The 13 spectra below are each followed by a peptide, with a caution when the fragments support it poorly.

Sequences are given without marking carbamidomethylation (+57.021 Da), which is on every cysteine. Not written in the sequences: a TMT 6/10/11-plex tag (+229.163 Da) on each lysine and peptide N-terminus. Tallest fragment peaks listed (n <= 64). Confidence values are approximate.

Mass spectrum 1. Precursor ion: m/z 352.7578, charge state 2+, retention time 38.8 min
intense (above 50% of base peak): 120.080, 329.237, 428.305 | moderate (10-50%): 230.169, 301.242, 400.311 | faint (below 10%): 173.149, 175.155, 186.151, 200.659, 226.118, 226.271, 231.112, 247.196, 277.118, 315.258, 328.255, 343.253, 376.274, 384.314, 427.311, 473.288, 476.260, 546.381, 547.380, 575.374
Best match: unassigned
Observed mass: 703.501 Da

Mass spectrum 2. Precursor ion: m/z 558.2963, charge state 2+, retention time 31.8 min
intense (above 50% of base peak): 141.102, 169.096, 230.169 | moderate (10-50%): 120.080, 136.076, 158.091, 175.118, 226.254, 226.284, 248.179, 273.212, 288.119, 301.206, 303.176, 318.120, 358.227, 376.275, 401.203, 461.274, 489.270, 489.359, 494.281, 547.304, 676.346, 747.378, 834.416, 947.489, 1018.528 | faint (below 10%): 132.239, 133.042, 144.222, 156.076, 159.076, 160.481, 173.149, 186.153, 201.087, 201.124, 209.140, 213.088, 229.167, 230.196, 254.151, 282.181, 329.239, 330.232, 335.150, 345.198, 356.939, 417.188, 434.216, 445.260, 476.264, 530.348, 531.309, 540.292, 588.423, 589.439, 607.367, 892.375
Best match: not identified
Observed mass: 1114.578 Da

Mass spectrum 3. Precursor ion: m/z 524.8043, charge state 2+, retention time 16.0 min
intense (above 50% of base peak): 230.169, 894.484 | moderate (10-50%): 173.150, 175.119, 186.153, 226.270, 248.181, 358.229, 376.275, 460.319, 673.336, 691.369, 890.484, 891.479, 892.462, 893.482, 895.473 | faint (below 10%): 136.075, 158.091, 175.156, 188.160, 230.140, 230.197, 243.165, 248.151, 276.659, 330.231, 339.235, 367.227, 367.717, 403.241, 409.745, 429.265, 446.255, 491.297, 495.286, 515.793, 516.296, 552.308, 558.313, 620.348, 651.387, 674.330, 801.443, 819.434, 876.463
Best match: unidentified
Observed mass: 1047.594 Da

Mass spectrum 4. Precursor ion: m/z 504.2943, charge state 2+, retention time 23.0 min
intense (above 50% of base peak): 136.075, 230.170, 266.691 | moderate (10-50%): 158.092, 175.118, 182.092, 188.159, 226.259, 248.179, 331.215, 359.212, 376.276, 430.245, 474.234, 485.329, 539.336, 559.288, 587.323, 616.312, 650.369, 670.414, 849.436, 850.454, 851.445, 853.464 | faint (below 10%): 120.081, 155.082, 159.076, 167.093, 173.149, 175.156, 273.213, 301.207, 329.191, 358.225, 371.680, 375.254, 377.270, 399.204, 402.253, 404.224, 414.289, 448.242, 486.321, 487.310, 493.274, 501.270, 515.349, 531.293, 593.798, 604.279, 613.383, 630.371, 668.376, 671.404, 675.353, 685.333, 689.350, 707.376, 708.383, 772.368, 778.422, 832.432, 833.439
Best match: ALAQGYR
Probability: 75%
Runners-up: another sequence or form, 25%
Observed mass: 1006.574 Da
Identified fragments: 230.170 (tag ion), 136.075 (immonium Y), 175.118 (y_1), 158.092 (y_1-NH3), 485.329 (b_3), 670.414 (b_5), 414.289 (b_2), 273.213 (a_1), 301.207 (b_1), 613.383 (b_4), 707.376 (y_6)

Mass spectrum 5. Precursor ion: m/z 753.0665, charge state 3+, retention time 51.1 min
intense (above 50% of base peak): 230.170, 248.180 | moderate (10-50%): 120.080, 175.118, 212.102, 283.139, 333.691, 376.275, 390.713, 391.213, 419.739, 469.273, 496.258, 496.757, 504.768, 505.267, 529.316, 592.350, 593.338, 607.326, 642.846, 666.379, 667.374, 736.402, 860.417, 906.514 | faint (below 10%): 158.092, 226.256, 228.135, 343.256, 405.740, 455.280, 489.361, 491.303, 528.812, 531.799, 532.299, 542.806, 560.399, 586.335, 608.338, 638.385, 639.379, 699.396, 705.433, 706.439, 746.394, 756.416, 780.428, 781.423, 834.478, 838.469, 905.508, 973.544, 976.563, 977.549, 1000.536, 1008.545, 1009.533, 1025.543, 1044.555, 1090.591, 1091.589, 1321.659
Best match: none found
Observed mass: 2256.178 Da

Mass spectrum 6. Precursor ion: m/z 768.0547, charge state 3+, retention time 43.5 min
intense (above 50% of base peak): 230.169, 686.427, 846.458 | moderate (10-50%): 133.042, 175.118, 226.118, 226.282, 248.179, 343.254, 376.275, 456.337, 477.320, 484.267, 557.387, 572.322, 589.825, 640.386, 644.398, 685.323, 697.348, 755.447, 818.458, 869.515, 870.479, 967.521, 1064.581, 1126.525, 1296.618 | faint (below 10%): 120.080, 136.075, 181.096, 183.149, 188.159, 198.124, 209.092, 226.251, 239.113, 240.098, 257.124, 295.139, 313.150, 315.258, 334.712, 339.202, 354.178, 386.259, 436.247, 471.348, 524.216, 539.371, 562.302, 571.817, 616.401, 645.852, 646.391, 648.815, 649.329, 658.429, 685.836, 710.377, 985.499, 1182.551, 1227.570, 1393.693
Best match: no reliable match
Observed mass: 2301.142 Da

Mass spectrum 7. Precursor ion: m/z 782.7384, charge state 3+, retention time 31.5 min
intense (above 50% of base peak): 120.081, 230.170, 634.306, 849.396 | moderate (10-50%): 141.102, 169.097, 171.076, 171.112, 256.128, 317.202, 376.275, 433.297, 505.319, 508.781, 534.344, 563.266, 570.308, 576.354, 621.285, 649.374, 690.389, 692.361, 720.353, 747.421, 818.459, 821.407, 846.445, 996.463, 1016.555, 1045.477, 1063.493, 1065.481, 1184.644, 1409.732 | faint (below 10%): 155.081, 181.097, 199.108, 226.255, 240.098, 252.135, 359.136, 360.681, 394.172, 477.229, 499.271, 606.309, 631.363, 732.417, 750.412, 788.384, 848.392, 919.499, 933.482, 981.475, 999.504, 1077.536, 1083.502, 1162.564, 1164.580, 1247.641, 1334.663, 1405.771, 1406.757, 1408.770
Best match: DM[Oxidation]AAPGTSSVPAPTAGNAEK
Probability: 99%
Runners-up: none in contention
PTMs: oxidation on M2 | Matched intensity: 48% | Backbone bonds with an ion: 13 of 19 | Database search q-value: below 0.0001 | Organism: Homo sapiens | Observed mass: 2345.193 Da | Stretches of unproven order: D1-A3, P5-G6, T7-S9, P11-A12
Identified fragments: 634.306 (b_4), 230.170 (tag ion), 1184.644 (y_10), 376.275 (y_1), 1016.555 (y_8), 747.421 (y_5), 570.308 (b_4-CH4SO), 818.459 (y_6), 508.781 (y_8²⁺), 1045.477 (b_9-H2O), 505.319 (y_2), 576.354 (y_3), 563.266 (b_3), 256.128 (int(PGT)), 317.202 (a_1), 1063.493 (b_9), 690.389 (y_4), 1162.564 (b_10), 919.499 (y_7), 606.309 (a_4), 788.384 (b_6), 499.271 (b_3-CH4SO)

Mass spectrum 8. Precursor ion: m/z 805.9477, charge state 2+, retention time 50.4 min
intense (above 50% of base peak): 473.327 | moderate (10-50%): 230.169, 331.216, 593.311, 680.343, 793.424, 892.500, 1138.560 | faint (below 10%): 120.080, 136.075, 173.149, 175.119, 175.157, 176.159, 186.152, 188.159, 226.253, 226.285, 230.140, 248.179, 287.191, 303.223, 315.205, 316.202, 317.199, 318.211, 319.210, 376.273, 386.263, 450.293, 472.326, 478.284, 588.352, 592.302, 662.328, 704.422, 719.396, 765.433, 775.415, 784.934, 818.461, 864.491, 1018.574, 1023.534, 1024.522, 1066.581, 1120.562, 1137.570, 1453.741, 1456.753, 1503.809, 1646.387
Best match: TFDSIVMDPK
Probability: 99%
Runners-up: none in contention
PTMs: only the fixed ones | Matched intensity: 83% | Backbone bonds with an ion: 9 of 9 | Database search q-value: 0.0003 | Organism: Homo sapiens | Observed mass: 1609.881 Da | Stretches of unproven order: none
Identified fragments: 473.327 (y_2), 230.169 (tag ion), 593.311 (b_3), 1138.560 (b_8), 680.343 (b_4), 793.424 (b_5), 892.500 (b_6), 331.216 (b_1), 376.273 (y_1), 765.433 (a_5), 303.223 (a_1), 478.284 (b_2), 1023.534 (b_7), 588.352 (y_3), 719.396 (y_4), 1018.574 (y_7), 120.080 (immonium F), 662.328 (b_4-H2O), 450.293 (a_2), 818.461 (y_5), 775.415 (b_5-H2O), 1120.562 (b_8-H2O)

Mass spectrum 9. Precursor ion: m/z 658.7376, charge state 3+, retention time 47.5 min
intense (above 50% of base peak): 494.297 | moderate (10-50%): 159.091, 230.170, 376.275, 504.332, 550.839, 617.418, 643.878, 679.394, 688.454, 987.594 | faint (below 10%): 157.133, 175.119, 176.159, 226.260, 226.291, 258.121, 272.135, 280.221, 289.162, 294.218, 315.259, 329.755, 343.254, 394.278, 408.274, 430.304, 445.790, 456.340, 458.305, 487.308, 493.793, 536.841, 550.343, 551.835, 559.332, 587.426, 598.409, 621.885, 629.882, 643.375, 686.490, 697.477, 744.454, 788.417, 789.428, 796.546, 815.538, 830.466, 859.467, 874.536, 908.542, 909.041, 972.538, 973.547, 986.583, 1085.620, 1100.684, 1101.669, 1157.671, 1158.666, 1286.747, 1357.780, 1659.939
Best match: KVEGDIWALQK
Probability: 99%
Runners-up: none in contention
PTMs: only the fixed ones | Matched intensity: 71% | Backbone bonds with an ion: 9 of 10 | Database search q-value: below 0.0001 | Organism: Homo sapiens | Observed mass: 1973.191 Da | Stretches of unproven order: G4-D5
Identified fragments: 494.297 (b_5²⁺), 230.170 (tag ion), 987.594 (b_5), 159.091 (immonium W), 688.454 (y_4), 504.332 (y_2), 617.418 (y_3), 550.839 (b_6²⁺), 376.275 (y_1), 679.394 (b_8²⁺), 643.878 (b_7²⁺), 1100.684 (b_6), 487.308 (y_2-NH3), 874.536 (y_5), 408.274 (b_3²⁺), 1357.780 (b_8), 294.218 (b_1²⁺), 587.426 (b_1), 258.121 (int(WA)), 815.538 (b_3), 1286.747 (b_7), 1085.620 (y_7-NH3), 686.490 (b_2)

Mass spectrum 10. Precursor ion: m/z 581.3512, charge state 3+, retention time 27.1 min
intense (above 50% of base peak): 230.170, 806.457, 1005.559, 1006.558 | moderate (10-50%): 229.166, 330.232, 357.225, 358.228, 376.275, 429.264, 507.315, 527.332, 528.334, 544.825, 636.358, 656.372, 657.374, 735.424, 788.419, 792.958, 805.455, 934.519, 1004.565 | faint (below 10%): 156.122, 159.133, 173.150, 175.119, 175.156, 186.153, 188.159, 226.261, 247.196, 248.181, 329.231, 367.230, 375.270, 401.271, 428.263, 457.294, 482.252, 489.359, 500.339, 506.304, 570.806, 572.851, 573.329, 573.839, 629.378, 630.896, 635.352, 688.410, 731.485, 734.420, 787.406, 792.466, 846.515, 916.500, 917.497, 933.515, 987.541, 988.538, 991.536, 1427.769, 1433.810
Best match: HDGKDEIIK
Probability: 90%
Runners-up: none in contention
PTMs: only the fixed ones | Matched intensity: 18% | Backbone bonds with an ion: 7 of 8 | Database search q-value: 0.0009 | Organism: Homo sapiens | Observed mass: 1741.032 Da | Stretches of unproven order: G3-K4
Identified fragments: 230.170 (tag ion), 376.275 (y_1), 482.252 (b_2), 630.896 (y_7²⁺), 688.410 (y_8²⁺), 489.359 (y_2), 570.806 (b_6²⁺), 731.485 (y_4), 846.515 (y_5), 367.230 (b_1)

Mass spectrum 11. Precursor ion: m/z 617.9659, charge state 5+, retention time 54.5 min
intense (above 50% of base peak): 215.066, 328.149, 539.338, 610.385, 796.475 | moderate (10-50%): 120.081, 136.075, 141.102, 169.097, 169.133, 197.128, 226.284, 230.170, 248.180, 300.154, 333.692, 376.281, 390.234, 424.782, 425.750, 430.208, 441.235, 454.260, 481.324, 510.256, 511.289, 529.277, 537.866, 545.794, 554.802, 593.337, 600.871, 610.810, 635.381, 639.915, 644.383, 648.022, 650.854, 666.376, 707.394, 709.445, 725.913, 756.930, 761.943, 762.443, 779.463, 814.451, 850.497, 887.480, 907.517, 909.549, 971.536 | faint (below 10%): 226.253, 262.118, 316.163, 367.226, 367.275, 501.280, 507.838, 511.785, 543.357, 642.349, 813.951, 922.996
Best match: KLGGSLADSYLDEGFLLDKK
Probability: 99%
Runners-up: none in contention
PTMs: only the fixed ones | Matched intensity: 18% | Backbone bonds with an ion: 11 of 19 | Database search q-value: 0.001 | Organism: Homo sapiens | Observed mass: 3084.793 Da | Stretches of unproven order: K1-L6, D12-E13, G14-F15
Identified fragments: 230.170 (tag ion), 644.383 (b_9²⁺), 600.871 (b_8²⁺), 136.075 (immonium Y), 481.324 (y_4²⁺), 120.081 (immonium F), 635.381 (b_9-H2O²⁺), 639.915 (y_7²⁺), 537.866 (y_5²⁺), 762.443 (y_9²⁺ isotope), 761.943 (y_9²⁺), 725.913 (b_10²⁺), 424.782 (y_3²⁺), 507.838 (b_6²⁺), 543.357 (b_7²⁺), 367.275 (y_2²⁺)

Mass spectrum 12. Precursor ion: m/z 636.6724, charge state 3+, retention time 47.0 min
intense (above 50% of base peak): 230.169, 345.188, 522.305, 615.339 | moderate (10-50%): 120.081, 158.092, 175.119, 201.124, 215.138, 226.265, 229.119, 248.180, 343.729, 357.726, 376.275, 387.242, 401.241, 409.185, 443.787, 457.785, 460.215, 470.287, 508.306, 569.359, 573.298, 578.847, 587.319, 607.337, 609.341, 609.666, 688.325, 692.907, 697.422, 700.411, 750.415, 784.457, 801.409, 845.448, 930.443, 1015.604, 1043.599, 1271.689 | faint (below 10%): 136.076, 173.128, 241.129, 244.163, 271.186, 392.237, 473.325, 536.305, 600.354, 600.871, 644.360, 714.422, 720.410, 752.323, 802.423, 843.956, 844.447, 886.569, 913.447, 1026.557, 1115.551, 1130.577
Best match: RTVQSLEIDLDSM[Oxidation]R
Probability: 99%
Runners-up: none in contention
PTMs: oxidation on M13 | Matched intensity: 59% | Backbone bonds with an ion: 9 of 13 | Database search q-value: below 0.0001 | Organism: Homo sapiens | Observed mass: 1906.995 Da | Stretches of unproven order: R1-T2, V3-Q4, D9-L10, S12-M13
Identified fragments: 615.339 (prec-CH4SO³⁺), 522.305 (b_7²⁺), 345.188 (y_3-CH4SO), 230.169 (tag ion), 750.415 (b_11²⁺), 401.241 (b_5²⁺), 573.298 (y_5-CH4SO), 175.119 (y_1), 688.325 (y_6-CH4SO), 1043.599 (b_7), 801.409 (y_7-CH4SO), 784.457 (b_5-NH3), 158.092 (y_1-NH3), 457.785 (b_6²⁺), 569.359 (b_3-NH3), 357.726 (b_4²⁺), 409.185 (y_3), 697.422 (b_4-NH3), 578.847 (b_8²⁺), 460.215 (y_4-CH4SO), 692.907 (b_10²⁺), 1015.604 (a_7), 470.287 (b_2-NH3), 244.163 (b_2²⁺), 392.237 (b_5-H2O²⁺), 752.323 (y_6)

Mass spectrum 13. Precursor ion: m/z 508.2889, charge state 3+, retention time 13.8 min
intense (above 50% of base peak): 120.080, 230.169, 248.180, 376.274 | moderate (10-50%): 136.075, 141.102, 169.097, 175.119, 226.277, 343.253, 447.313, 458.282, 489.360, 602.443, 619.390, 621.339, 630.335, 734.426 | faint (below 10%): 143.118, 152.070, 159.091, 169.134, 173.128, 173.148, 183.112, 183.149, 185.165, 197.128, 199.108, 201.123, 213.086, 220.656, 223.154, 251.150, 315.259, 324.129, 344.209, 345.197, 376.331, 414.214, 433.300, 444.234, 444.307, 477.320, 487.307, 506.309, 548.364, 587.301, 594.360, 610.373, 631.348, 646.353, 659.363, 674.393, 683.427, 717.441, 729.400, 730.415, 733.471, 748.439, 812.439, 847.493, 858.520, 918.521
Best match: unassigned
Observed mass: 1521.845 Da

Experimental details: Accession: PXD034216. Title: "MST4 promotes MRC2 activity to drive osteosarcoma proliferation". The sample comes from Homo sapiens. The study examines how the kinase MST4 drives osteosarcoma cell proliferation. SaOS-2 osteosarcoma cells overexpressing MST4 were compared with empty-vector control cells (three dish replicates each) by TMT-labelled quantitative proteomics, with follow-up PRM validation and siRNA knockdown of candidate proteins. Sample conditions: strain: SaOS-2; material: osteosarcoma cells; tmt mix: MST4 overexpression and empty vector control, three replicates each. The enzyme used for digestion was trypsin. Run on Orbitrap Fusion, fragmented with HCD.